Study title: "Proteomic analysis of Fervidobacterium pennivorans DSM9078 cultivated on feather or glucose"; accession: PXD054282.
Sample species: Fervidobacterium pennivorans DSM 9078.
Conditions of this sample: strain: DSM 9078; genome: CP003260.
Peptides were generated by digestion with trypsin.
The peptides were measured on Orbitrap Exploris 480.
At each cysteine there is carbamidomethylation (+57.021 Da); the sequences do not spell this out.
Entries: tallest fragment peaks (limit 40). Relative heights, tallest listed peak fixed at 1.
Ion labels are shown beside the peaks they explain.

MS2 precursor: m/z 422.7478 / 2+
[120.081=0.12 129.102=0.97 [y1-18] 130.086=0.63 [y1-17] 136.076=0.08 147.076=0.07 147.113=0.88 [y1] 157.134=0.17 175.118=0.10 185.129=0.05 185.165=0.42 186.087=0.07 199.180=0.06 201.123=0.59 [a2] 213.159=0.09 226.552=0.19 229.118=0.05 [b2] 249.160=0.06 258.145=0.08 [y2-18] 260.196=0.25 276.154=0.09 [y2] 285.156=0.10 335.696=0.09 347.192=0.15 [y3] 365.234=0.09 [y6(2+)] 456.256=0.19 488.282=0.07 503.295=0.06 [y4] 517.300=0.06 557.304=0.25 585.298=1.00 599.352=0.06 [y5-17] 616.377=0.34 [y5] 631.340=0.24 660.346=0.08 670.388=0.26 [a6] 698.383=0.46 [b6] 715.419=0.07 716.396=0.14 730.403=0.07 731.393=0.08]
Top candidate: DILRAEK 0.90 / ALRDELK 0.05
Different peptides fit this precursor.
Formula: C36H65N11O12 | Explained intensity: 53% | Bonds covered: 6 of 6 | Stretches of unproven order: none